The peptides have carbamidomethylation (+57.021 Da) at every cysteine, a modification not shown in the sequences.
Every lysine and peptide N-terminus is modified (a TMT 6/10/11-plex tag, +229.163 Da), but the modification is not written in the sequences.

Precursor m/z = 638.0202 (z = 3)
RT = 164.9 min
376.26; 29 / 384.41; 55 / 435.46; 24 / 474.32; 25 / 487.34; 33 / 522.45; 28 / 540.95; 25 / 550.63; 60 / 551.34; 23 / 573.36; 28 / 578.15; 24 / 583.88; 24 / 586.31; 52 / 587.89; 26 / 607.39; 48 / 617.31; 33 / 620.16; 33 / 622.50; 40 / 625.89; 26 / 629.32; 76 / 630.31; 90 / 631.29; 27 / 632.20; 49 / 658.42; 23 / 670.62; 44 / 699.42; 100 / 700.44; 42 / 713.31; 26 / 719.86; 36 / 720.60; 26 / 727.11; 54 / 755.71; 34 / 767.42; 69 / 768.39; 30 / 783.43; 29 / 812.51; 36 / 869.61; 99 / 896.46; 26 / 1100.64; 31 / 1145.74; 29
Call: AADVIIGFEHGVAVER (prob. 99%)
Formula: C83[13C]4H139N22[15N]O25
Calculated mass: 1911.0417 Da
Explained intensity: 70%
Backbone bonds with an ion: 11 of 15
Observed mass: 1911.039 Da
Order not shown by the fragments: A1-D3, V14-R16
Ion assignments:
- y(4), 474.32
- y(5), 573.36
- y(6), 630.31
- y(7), 767.42
- y(7)^2, 384.41
- y(8), 896.46
- y(9)^2, 522.45
- y(10), 1100.64
- y(10)^2, 550.63
- y(11)^2, 607.39
- y(13)^2, 713.31
- b(3), 487.34
- b(4), 586.31
- b(5), 699.42
- b(6), 812.51
- b(7)^2, 435.46
- b(9), 1145.74
- b(11)^2, 670.62
- b(12)^2, 719.86
- b(13)^2, 755.71
- b(7) or b(15)^2, 869.61
- p-H2O^3, 632.20
- y(6) 13C, 631.29
- b(5) 13C, 700.44
- y(7) 13C, 768.39

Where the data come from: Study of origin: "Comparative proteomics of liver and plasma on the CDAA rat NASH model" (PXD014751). Biological source: Rattus norvegicus. Sample details: strain: Han Wistar (RjHan:WI); time: 12 weeks on diet; diet: CDAA and CSAA animals mixed in one TMT plex. Protease for the digest: trypsin. Fragment spectra were generated by CID and measured on Orbitrap Fusion Lumos. Fragment masses are of low resolution, good to about 0.5 m/z.